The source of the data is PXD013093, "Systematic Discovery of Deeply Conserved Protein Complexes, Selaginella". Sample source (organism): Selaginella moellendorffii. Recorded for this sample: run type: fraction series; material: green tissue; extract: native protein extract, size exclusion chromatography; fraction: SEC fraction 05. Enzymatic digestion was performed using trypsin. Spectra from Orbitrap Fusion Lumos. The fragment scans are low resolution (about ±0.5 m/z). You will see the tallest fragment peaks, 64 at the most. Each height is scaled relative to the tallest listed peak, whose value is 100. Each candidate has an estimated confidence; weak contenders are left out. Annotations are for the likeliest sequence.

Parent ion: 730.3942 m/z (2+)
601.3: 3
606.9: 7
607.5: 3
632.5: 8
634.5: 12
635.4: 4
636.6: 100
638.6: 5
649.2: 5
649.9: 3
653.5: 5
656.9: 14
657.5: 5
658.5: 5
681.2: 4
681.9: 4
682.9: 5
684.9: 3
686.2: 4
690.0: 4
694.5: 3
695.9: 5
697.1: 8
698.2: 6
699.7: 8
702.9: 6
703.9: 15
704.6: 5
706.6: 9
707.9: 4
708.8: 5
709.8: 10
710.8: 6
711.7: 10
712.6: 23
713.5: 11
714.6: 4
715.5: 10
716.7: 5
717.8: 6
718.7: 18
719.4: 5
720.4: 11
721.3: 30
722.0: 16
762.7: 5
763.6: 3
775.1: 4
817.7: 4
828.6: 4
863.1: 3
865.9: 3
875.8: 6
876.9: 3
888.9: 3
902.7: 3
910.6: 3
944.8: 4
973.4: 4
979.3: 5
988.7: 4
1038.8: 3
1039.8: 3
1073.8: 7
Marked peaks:
634.5  y5
988.7  y8
636.6  y11 2+
721.3  parent-H2O 2+
635.4  y5 isotope
Assignment: STPGEIIKPDQFK
Assignment confidence: 99%
Runners-up: none
Molecular formula: C66H106N16O21 | Precursor mass error: +1.4 ppm | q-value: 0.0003 | Species: Selaginella moellendorffii | Observed mass: 1458.774 Da